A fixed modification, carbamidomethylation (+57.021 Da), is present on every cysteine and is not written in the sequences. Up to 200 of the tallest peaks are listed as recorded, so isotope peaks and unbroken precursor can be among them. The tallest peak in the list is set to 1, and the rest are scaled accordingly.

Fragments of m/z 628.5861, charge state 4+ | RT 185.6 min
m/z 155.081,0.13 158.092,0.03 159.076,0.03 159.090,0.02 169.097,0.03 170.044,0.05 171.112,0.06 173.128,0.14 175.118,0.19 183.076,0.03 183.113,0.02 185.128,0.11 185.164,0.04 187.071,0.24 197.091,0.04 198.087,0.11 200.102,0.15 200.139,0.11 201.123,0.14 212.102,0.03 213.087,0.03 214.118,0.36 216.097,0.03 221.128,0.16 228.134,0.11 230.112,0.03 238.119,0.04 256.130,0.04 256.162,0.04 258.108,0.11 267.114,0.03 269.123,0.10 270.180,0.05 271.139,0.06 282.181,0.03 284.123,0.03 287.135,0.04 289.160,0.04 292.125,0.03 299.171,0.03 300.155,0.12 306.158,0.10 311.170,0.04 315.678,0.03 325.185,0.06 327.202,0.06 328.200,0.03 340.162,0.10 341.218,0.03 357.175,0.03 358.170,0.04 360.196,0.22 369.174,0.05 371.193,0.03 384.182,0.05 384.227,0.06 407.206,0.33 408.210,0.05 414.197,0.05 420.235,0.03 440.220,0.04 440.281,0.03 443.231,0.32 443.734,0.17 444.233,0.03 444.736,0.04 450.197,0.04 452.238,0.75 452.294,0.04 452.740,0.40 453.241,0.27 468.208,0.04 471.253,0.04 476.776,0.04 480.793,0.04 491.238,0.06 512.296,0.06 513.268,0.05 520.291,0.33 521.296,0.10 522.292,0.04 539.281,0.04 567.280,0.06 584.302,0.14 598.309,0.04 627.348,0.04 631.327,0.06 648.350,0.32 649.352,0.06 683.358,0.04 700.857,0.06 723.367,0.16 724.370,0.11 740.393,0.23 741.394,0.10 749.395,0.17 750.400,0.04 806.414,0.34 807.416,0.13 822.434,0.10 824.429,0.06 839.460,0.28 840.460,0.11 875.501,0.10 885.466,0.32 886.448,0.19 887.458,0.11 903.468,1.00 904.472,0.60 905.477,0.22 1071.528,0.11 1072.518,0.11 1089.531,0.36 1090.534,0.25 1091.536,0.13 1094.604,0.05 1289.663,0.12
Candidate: VNIGEAVGVIAAQSIGEPGTQLTMR - very high
Modifications: none
Formula: C107H183N31O36S
Monoisotopic mass: 2510.3163 Da
Precursor mass error: -0.4 ppm
Share of listed intensity explained: 84%
Bonds covered: 16 of 24
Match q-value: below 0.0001
Protein's organism: Pseudomonas aeruginosa
Precursor neutral mass: 2510.315 Da
Residues the ladder does not order: V1-N2, V7-G8, I10-I15, G16-E17
Assigned peaks:
* 155.08 = int(PG)
* 158.09 = y1-17
* 159.08 = int(GT)
* 171.11 = int(IG)
* 173.13 = int(SI-28)
* 175.12 = y1
* 183.11 = int(SI-18)
* 185.13 = int(IA)
* 187.07 = int(GE)
* 197.09 = b2-17
* 198.09 = int(QS-18)
* 200.10 = int(AQ)
* 200.14 = int(NI-28)
* 201.12 = int(SI)
* 212.10 = int(TQ-18)
* 214.12 = b2
* 216.10 = int(QS)
* 228.13 = int(NI)
* 230.11 = int(TQ)
* 238.12 = int(PGT-18)
* 256.13 = int(PGT)
* 256.16 = int(VGV)
* 258.11 = int(GEA)
* 269.12 = int(AQS-18)
* 270.18 = int(GVI)
* 271.14 = int(AAQ)
* 284.12 = int(GEP)
* 287.14 = int(AQS)
* 300.16 = int(IGE)
* 306.16 = y2
* 327.20 = b3
* 341.22 = int(GVIA)
* 357.18 = int(GEAV)
* 358.17 = int(AAQS)
* 371.19 = int(IGEA)
* 384.23 = b4
* 407.21 = y3
* 408.21 = y3 13C
* 414.20 = int(NIGE)
* 443.23 = y8-18^2
* 443.73 = y8-18^2 13C
* 444.23 = y8-18^2 13C2
* 444.74 = y8-18^2 13C3
* 452.24 = y8^2
* 452.74 = y8^2 13C
* 453.24 = y8^2 13C2
* 513.27 = b5
* 520.29 = y4
* 521.30 = y4 13C
* 567.28 = b6-17
* 584.30 = b6
* 631.33 = y5-17
* 648.35 = y5
* 649.35 = y5 13C
* 723.37 = b8-17
* 724.37 = b8-17 13C
* 740.39 = b8
* 741.39 = b8 13C
* 749.40 = y6
* 750.40 = y6 13C
* 806.41 = y7
* 807.42 = y7 13C
* 822.43 = b9-17
* 839.46 = b9
* 840.46 = b9 13C
* 885.47 = y8-18
* 886.45 = y8-17
* 887.46 = y8-17 13C
* 903.47 = y8
* 904.47 = y8 13C
* 905.48 = y8 13C2
* 1071.53 = y10-18
* 1089.53 = y10
* 1090.53 = y10 13C
* 1091.54 = y10 13C2

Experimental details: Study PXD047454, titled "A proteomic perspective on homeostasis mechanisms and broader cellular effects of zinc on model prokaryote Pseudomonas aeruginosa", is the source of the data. Organism of origin: Pseudomonas aeruginosa PAO1. Sample conditions: material: cells; medium: M9 minimal medium; time: 16 h (mid-log phase). Proteolytic enzyme: trypsin. The instrument used was Q Exactive.